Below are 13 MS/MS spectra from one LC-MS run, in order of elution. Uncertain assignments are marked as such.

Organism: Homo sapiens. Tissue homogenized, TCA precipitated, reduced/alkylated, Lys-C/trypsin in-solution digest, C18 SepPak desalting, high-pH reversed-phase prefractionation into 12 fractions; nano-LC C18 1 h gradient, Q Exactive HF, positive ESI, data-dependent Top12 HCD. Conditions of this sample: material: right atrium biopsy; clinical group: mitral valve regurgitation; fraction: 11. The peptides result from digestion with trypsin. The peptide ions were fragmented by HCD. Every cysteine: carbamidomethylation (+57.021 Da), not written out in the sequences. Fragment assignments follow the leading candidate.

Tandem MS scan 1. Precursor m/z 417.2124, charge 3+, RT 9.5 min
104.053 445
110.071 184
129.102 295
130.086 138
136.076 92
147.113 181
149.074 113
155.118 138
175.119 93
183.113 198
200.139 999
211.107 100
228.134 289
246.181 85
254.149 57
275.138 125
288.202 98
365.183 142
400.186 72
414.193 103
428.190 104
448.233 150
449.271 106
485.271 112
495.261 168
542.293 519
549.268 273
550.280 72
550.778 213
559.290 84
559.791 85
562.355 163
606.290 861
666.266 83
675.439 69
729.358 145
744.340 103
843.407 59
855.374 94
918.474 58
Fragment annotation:
y1 147.113
y2 246.181
y7 918.474
y8++ 495.261
y9++ 559.290
y1-H2O 129.102
y1-NH3 130.086
y9-H2O++ 550.280
y9-NH3++ 550.778
imm(M) 104.053
imm(H) 110.071
imm(Y) 136.076
y9++ iso1 559.791
Peptide call: MQASYREHVK at M+1
Match confidence: high, 99%
Bond coverage: 5 of 9 | Protein's organism: Homo sapiens

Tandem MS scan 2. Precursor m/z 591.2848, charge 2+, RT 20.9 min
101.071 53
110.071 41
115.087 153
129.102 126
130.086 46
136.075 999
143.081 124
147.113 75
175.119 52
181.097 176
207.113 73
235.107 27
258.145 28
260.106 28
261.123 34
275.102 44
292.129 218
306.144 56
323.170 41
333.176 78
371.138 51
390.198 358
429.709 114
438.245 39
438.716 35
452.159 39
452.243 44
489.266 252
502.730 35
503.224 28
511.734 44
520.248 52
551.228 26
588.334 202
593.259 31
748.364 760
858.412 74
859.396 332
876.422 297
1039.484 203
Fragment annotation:
y1 147.113
y3 333.176
y4 390.198
y5 489.266
y6 588.334
y7 748.364
y8 876.422
y8++ 438.716
y9 1039.484
y9++ 520.248
b2 143.081
b3 306.144
y1-H2O 129.102
y1-NH3 130.086
y2-H2O 258.145
y8-H2O 858.412
y8-NH3 859.396
y8-H2O++ 429.709
y9-NH3++ 511.734
a2 115.087
internal-AY-CO 207.113
internal-AY 235.107
internal-CV 260.106
internal-YQ 292.129
internal-YQC 452.159
internal-YQCV 551.228
imm(Q) 101.071
imm(Y) 136.075
Peptide call: AAYQCVVGGEK
Match confidence: high, 99%
Precursor error: +0.3 ppm | Bond coverage: 8 of 10 | Protein's organism: Homo sapiens | Cleavage: one end was not made by the enzyme

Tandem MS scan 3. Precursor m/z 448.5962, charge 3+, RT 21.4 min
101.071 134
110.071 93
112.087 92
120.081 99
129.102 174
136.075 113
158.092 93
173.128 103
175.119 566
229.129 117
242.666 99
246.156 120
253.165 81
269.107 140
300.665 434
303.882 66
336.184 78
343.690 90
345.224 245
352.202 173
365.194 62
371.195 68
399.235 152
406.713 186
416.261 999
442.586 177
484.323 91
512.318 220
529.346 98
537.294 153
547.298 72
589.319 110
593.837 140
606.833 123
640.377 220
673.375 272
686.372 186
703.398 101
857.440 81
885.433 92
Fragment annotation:
y1 175.119
y6 703.398
y6++ 352.202
y9++ 537.294
b3 399.235
b4 512.318
b5 640.377
y1-NH3 158.092
y5-NH3 589.319
y6-NH3 686.372
y6-NH3++ 343.690
y10-NH3++ 606.833
b2-NH3 253.165
a4 484.323
precursor-NH3+++ 442.586
internal-EIQ 371.195
imm(Q) 101.071
imm(R-NH3) 112.087
imm(F) 120.081
Peptide call: IREIQPGAFRR at M+1
Match confidence: high, 99%
Bond coverage: 5 of 10 | Protein's organism: Homo sapiens

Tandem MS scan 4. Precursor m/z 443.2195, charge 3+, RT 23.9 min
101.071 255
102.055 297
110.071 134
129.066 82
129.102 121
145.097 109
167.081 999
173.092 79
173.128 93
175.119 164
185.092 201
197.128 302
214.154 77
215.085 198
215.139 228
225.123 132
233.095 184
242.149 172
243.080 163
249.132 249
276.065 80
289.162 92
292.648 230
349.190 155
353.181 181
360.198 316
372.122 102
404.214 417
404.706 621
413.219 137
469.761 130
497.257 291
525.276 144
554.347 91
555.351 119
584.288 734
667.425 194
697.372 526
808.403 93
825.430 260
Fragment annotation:
y1 175.119
y2 289.162
y3 360.198
y4 497.257
y4++ 249.132
y5 584.288
y5++ 292.648
y6 697.372
y6++ 349.190
y7 825.430
y7++ 413.219
y8++ 469.761
y7-NH3 808.403
y7-H2O++ 404.214
y7-NH3++ 404.706
y9-H2O++ 525.276
b2-H2O 243.080
b3-H2O 372.122
a1 102.055
a2 233.095
internal-IQ-CO 214.154
internal-IQ 242.149
imm(Q) 101.071
imm(H) 110.071
Peptide call: EMEIQLSHANR
Match confidence: high, 99%
Precursor error: +1.2 ppm | Bond coverage: 8 of 10 | Cleavage: one end was not made by the enzyme

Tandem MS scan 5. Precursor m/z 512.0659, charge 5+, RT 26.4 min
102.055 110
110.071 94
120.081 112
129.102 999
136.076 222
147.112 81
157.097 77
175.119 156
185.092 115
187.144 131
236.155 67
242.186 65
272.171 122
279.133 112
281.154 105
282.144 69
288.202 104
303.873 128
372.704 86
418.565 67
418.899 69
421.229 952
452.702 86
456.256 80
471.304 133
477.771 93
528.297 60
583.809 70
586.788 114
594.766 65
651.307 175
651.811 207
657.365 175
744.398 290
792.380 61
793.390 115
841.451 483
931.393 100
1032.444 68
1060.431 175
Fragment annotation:
y1 175.119
y2 272.171
y4 471.304
y4++ 236.155
y6 657.365
y7 744.398
y7++ 372.704
y8 841.451
y8++ 421.229
y8+++ 281.154
y9++ 477.771
y10++ 528.297
y12+++ 418.565
b2 242.186
b11++ 586.788
b12++ 651.307
internal-PS-CO 157.097
internal-PS 185.092
imm(E) 102.055
y12+++ iso1 418.899
b12++ iso1 651.811
Peptide call: IKGDAMGRVDEEPTTLPSGEAKPR at M+2
Match confidence: fairly high, 90%
Bond coverage: 11 of 23 | Protein's organism: Homo sapiens

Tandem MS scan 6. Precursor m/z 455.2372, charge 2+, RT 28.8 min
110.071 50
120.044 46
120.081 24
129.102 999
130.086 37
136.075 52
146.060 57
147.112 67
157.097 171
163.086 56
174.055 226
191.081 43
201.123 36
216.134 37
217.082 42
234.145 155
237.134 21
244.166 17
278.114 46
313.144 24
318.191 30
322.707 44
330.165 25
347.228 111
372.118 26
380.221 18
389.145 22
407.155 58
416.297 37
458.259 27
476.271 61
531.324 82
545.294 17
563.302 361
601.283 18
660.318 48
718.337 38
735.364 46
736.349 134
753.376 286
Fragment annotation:
y1 147.112
y2 234.145
y3 347.228
y4 476.271
y5 563.302
y6 753.376
b2 157.097
y1-NH3 130.086
y2-H2O 216.134
y4-H2O 458.259
y5-H2O 545.294
y6-H2O 735.364
y6-NH3 736.349
a2 129.102
internal-LS 201.123
internal-SE 217.082
internal-W[Trp->Kynurenin]S 278.114
internal-SEL 330.165
internal-W[Trp->Kynurenin]SE-H2O 389.145
internal-W[Trp->Kynurenin]SE 407.155
Peptide call: GVW[Trp->Kynurenin]SELSK
Match confidence: fairly high, 90%
Precursor error: -0.5 ppm | Bond coverage: 6 of 7 | Protein's organism: Homo sapiens

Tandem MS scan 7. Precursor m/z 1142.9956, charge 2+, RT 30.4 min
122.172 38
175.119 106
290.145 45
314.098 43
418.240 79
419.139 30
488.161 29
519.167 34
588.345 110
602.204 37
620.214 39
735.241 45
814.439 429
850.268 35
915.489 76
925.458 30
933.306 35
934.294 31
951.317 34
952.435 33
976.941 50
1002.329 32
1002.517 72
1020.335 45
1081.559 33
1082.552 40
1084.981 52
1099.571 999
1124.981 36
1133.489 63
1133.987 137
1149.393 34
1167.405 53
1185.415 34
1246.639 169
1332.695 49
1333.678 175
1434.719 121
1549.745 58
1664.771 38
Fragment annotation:
y1 175.119
y2 290.145
y3 418.240
y5 588.345
y7 814.439
y8 915.489
y9 1002.517
y10 1099.571
y11 1246.639
y12 1333.678
y13 1434.719
y14 1549.745
y15 1664.771
y18++ 976.941
y20++ 1084.981
b4 419.139
b6 620.214
b7 735.241
b8 850.268
b9 951.317
b11 1185.415
y10-H2O 1081.559
y10-NH3 1082.552
b3-H2O 314.098
b5-H2O 488.161
b6-H2O 602.204
b9-H2O 933.306
b9-NH3 934.294
b10-H2O 1020.335
b11-H2O 1167.405
precursor-H2O++ 1133.489
precursor-NH3++ 1133.987
Peptide call: DSESSNDDTSFPSTPEGIKDR at M+1
Match confidence: high, 99%
Bond coverage: 16 of 20 | Protein's organism: Homo sapiens

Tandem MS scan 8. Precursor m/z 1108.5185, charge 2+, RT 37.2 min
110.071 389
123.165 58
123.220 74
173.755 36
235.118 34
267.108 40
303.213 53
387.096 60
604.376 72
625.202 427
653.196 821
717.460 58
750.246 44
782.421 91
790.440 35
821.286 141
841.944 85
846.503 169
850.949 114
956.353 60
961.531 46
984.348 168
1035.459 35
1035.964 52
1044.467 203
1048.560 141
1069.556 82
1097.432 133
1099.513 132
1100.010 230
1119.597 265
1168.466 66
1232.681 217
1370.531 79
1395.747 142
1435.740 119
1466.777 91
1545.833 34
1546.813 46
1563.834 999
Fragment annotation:
y2 303.213
y5 604.376
y6 717.460
y7 846.503
y8 961.531
y9 1048.560
y10 1119.597
y11 1232.681
y12 1395.747
y13 1466.777
y14 1563.834
y14++ 782.421
y15++ 850.949
b3 387.096
b5 653.196
b6 750.246
b7 821.286
b8 984.348
b9 1097.432
b10 1168.466
b12 1370.531
b18++ 1035.459
y14-H2O 1545.833
y14-NH3 1546.813
y15-H2O++ 841.944
a5 625.202
a8 956.353
precursor-H2O++ 1099.513
precursor-NH3++ 1100.010
internal-HP 235.118
internal-EH 267.108
imm(H) 110.071
b18++ iso1 1035.964
Peptide call: CN[Ammonia-loss]EEHPAYLASDEITTVRK
Match confidence: medium, 75%

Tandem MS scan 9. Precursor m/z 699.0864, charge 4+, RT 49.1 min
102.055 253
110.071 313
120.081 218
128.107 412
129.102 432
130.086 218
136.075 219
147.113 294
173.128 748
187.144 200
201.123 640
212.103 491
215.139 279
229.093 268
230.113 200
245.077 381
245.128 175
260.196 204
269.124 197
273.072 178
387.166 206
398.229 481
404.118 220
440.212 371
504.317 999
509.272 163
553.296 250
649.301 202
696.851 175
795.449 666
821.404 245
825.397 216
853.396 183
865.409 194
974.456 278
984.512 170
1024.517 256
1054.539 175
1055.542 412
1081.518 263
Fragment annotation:
y1 147.113
y2 260.196
y4 504.317
y7 795.449
y7++ 398.229
y9 1024.517
y17++ 974.456
y19++ 1081.518
b2 201.123
y1-H2O 129.102
y1-NH3 130.086
y10-H2O++ 553.296
y13-NH3++ 696.851
a2 173.128
internal-TL-CO 187.144
internal-PN 212.103
internal-TL 215.139
internal-QT 230.113
internal-PF 245.128
internal-PNG 269.124
imm(H) 110.071
imm(F) 120.081
imm(Y) 136.075
Peptide call: VTPNGYTLDQCIQTGVDNPGHPFIK with a sodium ion in place of a proton (+21.982 Da); the site is not settled
Match confidence: low, 40%

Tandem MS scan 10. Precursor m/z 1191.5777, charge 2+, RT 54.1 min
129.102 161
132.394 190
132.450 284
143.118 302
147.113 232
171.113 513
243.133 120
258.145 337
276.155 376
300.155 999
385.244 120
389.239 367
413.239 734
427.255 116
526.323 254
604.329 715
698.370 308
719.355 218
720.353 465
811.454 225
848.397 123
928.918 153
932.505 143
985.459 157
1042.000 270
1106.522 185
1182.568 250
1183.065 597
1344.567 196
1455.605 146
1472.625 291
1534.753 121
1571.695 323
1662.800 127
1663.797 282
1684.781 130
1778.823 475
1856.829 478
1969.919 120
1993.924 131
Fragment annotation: none made
Peptide call: not identified

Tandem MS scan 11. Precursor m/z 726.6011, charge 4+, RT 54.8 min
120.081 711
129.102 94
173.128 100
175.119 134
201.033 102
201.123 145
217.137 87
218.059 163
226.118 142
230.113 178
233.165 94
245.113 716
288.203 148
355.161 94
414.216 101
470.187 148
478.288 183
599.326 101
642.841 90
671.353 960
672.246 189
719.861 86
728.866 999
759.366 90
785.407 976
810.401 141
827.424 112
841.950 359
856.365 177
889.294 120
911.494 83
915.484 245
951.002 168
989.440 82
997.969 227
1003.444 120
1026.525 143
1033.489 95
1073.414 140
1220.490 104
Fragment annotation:
y1 175.119
y3 478.288
y6 827.424
y6++ 414.216
y10++ 599.326
y11++ 642.841
y12++ 671.353
y13++ 728.866
y14++ 785.407
y15++ 841.950
y16++ 915.484
y17++ 951.002
b2 218.059
b8 889.294
b10 1073.414
b11 1220.490
y6-NH3 810.401
y13-H2O++ 719.861
internal-SI-CO 173.128
internal-SI 201.123
internal-PQ 226.118
internal-PQE 355.161
internal-PQED 470.187
internal-PQEDSD 672.246
imm(F) 120.081
Peptide call: GCPQEDSDIAFLIDGSGSIIPHDFRR at M+1
Match confidence: high, 99%
Bond coverage: 13 of 25 | Protein's organism: Homo sapiens

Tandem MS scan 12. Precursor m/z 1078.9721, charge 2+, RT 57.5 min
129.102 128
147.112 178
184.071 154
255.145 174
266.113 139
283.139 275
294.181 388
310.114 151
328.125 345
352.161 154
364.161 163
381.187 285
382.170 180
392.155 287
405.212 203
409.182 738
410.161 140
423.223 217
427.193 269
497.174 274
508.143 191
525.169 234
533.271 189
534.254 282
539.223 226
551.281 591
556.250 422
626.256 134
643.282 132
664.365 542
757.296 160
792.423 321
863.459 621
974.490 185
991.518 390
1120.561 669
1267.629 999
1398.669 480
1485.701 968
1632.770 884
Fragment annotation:
y1 147.112
y2 294.181
y3 423.223
y4 551.281
y5 664.365
y6 792.423
y7 863.459
y8 991.518
y9 1120.561
y10 1267.629
y11 1398.669
y12 1485.701
y13 1632.770
b5 525.169
y1-H2O 129.102
y3-H2O 405.212
y4-H2O 533.271
y4-NH3 534.254
y8-NH3 974.490
b4-H3PO4 328.125
b5-H3PO4 427.193
b5-NH3 508.143
a5 497.174
Peptide call: GSS[Phospho]NVFSMFEQAQIQEFK
Match confidence: medium, 75%
Also possible: GS[Phospho]SNVFSMFEQAQIQEFK, very low, 25%
Localization is not certain.
Protein's organism: Homo sapiens

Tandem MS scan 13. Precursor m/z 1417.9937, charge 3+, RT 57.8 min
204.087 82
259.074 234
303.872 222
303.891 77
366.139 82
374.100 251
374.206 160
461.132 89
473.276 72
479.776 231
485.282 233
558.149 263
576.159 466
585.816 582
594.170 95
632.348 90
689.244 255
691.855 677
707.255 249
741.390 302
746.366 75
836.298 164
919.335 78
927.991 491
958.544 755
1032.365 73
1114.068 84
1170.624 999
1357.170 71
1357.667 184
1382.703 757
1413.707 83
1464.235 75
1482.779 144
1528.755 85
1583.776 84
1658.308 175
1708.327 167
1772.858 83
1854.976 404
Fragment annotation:
y4 485.282
y5 632.348
y8 958.544
y8++ 479.776
y10 1170.624
y10++ 585.816
y12 1382.703
y12++ 691.855
y13++ 741.390
y16 1854.976
y16++ 927.991
y20++ 1114.068
y24++ 1357.170
y25++ 1413.707
y26++ 1464.235
y30++ 1708.327
y31++ 1772.858
b5 594.170
b6 707.255
b7 836.298
y28-NH3++ 1583.776
b2-H2O 259.074
b3-H2O 374.100
b4-H2O 461.132
b5-H2O 576.159
b6-H2O 689.244
b8-H2O 919.335
internal-PLY 374.206
internal-PLYV 473.276
y24++ iso1 1357.667
Peptide call: EM[Oxidation]DSDIETMQQTIEDLEVASDPLYVPDPDPTKFPVNR at M+1
Match confidence: fairly high, 90%
Bond coverage: 14 of 36 | Protein's organism: Homo sapiens